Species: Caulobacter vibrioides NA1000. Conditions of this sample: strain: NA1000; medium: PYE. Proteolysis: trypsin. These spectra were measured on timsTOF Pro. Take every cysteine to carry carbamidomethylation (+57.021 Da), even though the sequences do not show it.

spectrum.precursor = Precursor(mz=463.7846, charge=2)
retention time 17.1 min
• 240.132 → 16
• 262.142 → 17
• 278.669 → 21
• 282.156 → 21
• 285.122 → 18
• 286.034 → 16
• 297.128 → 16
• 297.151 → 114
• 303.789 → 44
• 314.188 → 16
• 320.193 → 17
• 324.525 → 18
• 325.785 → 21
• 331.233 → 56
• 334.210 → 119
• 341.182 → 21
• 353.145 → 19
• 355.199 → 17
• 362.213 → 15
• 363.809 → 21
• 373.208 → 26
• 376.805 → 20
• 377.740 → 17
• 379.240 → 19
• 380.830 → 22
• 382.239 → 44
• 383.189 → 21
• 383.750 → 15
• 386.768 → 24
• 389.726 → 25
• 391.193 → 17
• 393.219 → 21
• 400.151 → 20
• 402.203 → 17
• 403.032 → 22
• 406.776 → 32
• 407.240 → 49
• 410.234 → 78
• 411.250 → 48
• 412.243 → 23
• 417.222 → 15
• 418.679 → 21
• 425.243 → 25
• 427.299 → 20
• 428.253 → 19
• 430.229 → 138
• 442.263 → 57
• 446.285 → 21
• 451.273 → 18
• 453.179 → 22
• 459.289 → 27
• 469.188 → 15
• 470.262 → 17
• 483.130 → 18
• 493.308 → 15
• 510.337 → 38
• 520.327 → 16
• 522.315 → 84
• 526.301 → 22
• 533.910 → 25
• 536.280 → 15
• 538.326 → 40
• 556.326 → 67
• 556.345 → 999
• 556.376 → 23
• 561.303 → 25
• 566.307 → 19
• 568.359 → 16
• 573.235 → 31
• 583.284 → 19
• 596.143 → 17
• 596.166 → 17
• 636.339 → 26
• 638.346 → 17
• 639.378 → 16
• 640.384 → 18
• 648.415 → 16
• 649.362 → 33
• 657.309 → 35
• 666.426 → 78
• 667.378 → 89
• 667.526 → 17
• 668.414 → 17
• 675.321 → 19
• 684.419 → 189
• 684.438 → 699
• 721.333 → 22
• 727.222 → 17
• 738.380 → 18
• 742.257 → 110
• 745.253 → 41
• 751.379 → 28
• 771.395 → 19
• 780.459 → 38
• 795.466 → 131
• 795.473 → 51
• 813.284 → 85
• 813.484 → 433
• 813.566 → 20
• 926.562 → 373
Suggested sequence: IEKPQALK, confident, 99%
Modifications: none | Formula: C42H75N11O12 | Monoisotopic mass: 925.5597 Da | Cleavages seen: 7 of 7 | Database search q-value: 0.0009 | Protein match: Pyruvate kinase (CCNA_02130, A0A0H3C915) | Protein positions: 218-225 | Observed mass: 925.555 Da | Stretches of unproven order: none
Fragment matches: y3 at 331.23; y4 at 459.29; y5 at 556.35; y6 at 684.44; y7 at 813.48; y7²⁺ at 407.24; b6 at 667.38; b7 at 780.46; y4-NH3 at 442.26; y6-NH3²⁺ at 334.21; y7-H2O at 795.47; b6-H2O at 649.36; a6 at 639.38; p at 926.56; EKP internal at 355.20